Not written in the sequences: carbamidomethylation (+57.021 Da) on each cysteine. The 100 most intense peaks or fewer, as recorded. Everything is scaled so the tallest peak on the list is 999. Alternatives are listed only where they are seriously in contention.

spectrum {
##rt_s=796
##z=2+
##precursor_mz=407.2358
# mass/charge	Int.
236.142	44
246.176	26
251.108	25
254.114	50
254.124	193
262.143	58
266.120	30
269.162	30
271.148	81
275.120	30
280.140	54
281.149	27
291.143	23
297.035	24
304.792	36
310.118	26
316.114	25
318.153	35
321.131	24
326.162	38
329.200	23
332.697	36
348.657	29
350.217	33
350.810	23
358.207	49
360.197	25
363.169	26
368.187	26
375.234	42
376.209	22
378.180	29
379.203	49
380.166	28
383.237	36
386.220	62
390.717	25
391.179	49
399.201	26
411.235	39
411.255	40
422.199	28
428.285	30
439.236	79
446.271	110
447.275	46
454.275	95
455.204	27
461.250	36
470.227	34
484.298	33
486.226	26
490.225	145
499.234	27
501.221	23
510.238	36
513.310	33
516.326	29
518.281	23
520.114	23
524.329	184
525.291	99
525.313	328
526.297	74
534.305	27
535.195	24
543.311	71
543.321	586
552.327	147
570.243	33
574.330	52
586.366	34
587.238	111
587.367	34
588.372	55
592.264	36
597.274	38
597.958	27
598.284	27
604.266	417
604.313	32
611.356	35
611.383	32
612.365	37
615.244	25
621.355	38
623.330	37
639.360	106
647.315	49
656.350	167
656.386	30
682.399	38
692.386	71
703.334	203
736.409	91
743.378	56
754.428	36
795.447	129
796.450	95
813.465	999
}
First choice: NRPALSR
Posterior probability: 99%
Molecular formula: C33H60N14O10
Bonds covered: 6 of 6
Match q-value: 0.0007
From protein: Short chain dehydrogenase (CCNA_03799, A0A0H3CG21)
Residues: 281-287
Species: Caulobacter vibrioides
Peptide ends: one end was not made by the enzyme
Peak annotations:
- y3 +LSR, 375.23
- y4 +A, 446.27
- y5 +P, 543.32
- y6^2 +R, 350.22
- b2 +NR, 271.15
- b4 +PA, 439.24
- b5 +L, 552.33
- b6 +S, 639.36
- y3-NH3, 358.21
- y5-H2O, 525.31
- y6-NH3, 682.40
- b2-NH3, 254.12
- b5-H2O, 534.31
- b6-H2O, 621.36
- a5, 524.33
- a6, 611.36
- prec, 813.47
- y4 iso1, 447.28

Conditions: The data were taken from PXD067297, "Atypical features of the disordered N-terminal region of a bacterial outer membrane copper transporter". The sample under study is from Caulobacter vibrioides NA1000. Digestion: trypsin. Analysis was carried out on timsTOF Pro.